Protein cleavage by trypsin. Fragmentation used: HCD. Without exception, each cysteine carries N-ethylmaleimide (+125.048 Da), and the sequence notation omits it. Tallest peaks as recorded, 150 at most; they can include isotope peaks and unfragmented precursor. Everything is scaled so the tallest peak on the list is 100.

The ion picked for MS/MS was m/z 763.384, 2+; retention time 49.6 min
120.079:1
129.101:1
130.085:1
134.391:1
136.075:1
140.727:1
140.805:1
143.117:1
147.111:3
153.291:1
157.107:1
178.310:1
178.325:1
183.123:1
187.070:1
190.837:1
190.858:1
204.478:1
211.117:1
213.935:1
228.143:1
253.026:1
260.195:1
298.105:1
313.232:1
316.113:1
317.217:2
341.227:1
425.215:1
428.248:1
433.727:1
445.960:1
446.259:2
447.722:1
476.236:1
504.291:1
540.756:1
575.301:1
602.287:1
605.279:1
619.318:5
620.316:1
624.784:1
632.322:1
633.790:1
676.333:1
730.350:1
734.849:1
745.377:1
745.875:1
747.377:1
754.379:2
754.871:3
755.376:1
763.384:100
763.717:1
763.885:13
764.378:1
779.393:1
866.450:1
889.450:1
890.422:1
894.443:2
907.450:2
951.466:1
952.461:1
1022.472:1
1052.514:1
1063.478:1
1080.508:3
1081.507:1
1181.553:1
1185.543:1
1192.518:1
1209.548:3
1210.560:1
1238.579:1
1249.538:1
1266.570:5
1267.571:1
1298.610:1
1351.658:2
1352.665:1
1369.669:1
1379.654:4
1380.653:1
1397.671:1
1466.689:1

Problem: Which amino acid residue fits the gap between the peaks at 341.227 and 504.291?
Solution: Here the gap is 163.064, a match for tyrosine (Y) with its residue mass of 163.063.

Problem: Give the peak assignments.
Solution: y1 = 147.111, y2 = 260.195, y3 = 317.217, y4 = 446.259, y5 = 575.301, y6 = 632.322, y7 = 779.393, y8 = 907.450, y9 = 1022.472, y10 = 1185.543, y11 = 1298.610, y12 = 1369.669, b2 = 228.143, b3 = 341.227, b4 = 504.291, b5 = 619.318, b6 = 747.377, b7 = 894.443, b7++ = 447.722, b8 = 951.466, b8++ = 476.236, b9 = 1080.508, b9++ = 540.756, b10 = 1209.548, b10++ = 605.279, b11 = 1266.570, b11++ = 633.790, b12 = 1379.654, y1-H2O = 129.101, y1-NH3 = 130.085, y4-H2O = 428.248, y8-NH3 = 890.422, y12-H2O = 1351.658, y12-H2O++ = 676.333, b2-NH3 = 211.117, b5-NH3 = 602.287, b6-NH3 = 730.350, b9-NH3 = 1063.478, b10-NH3 = 1192.518, b11-NH3 = 1249.538, b11-H2O++ = 624.784, a3 = 313.232, a7 = 866.450, a9 = 1052.514, a10 = 1181.553, a11 = 1238.579, precursor-H2O++ = 754.379, precursor-NH3++ = 754.871, precursor++ = 763.384, internal GE = 187.070, internal GEE-H2O = 298.105, internal GEE = 316.113, F immonium = 120.079, Y immonium = 136.075, b5 13C = 620.316, precursor-NH3++ 13C = 755.376, precursor++ 13C = 763.885, b8 13C = 952.461, b9 13C = 1081.507, b10 13C = 1210.560, b11 13C = 1267.571, y12-H2O 13C = 1352.665, b12 13C = 1380.653

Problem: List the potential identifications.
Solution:
- RAIYDQFGEEGLK, probability 99%

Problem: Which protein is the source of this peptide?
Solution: DnaJ family protein (Rt10032_c21g6493, A0A511KRG8, Rhodotorula toruloides), residues 60 to 72; the same sequence is also encoded elsewhere (other genes: 2).

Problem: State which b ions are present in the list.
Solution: b2, b3, b4, b5, b6, b7, b8, b9, b10, b11 and b12.

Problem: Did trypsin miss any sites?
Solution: The count is 1, after R1.